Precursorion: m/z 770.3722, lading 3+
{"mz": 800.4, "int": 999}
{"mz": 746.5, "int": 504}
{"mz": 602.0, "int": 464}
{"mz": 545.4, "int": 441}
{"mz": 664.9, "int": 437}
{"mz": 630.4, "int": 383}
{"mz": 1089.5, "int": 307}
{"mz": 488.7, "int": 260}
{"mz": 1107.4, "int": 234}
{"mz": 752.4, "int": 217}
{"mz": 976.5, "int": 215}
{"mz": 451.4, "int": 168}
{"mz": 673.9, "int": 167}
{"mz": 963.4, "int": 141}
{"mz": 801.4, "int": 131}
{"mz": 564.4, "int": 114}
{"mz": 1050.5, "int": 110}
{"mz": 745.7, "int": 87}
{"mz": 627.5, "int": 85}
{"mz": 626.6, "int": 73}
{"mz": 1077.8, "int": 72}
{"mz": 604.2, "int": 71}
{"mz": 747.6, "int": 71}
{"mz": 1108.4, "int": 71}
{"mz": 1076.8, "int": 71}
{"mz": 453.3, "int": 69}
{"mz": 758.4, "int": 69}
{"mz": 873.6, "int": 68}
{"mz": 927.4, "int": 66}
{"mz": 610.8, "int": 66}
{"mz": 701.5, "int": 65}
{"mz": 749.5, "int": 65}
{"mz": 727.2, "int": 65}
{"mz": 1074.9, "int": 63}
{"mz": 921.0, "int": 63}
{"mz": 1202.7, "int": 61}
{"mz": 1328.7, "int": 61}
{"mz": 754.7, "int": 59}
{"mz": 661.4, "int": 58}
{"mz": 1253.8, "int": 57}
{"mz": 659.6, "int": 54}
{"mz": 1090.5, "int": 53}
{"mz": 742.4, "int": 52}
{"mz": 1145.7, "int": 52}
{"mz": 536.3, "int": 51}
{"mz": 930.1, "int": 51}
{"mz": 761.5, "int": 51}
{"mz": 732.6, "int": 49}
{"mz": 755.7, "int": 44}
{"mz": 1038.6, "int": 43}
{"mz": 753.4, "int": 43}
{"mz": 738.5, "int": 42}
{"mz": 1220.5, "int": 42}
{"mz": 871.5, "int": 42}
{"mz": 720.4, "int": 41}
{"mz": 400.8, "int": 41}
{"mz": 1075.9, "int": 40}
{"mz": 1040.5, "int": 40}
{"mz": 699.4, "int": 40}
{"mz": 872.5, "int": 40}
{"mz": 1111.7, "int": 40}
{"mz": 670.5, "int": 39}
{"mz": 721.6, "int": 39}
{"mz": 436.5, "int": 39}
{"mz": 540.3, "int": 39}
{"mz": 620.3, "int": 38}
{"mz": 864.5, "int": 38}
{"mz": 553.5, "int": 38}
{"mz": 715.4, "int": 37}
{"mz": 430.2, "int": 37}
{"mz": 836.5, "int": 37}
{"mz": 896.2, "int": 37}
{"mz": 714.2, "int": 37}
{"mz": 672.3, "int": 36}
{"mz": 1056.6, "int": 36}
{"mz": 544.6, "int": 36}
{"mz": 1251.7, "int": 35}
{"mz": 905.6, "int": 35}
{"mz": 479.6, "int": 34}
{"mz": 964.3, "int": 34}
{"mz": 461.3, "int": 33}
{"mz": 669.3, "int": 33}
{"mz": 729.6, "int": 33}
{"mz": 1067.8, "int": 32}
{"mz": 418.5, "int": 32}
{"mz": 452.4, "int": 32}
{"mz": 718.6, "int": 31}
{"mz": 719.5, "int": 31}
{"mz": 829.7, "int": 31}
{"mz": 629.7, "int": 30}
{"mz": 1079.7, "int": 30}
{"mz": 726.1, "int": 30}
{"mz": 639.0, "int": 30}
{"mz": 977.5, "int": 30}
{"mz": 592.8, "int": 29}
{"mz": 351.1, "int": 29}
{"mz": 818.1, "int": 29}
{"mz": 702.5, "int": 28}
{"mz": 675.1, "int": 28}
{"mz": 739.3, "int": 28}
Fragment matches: none
Leading candidate: unknown
Observed mass: 2308.095 Da

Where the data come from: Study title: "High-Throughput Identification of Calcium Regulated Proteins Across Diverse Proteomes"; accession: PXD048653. Species sampled: Homo sapiens. Proteome integral solubility alteration (PISA) thermal stability assays were used to find proteins whose thermostability changes with calcium, across human cell lysate, yeast lysate and mouse mitochondria. In these runs, HEK293T lysates treated with EGTA, calcium, magnesium or calcium plus magnesium were heated over a 42-62 °C gradient, and the soluble fractions were TMTpro-multiplexed and fractionated. Experimental condition: strain: HEK293T; material: cell lysate, soluble fraction after heating; treatment: thermal gradient 42-62 °C (PISA); fraction: 3. Protease: trypsin. Fragment spectra were generated by CID and measured on Orbitrap Eclipse. Fragment masses are of low resolution, good to about 0.5 m/z.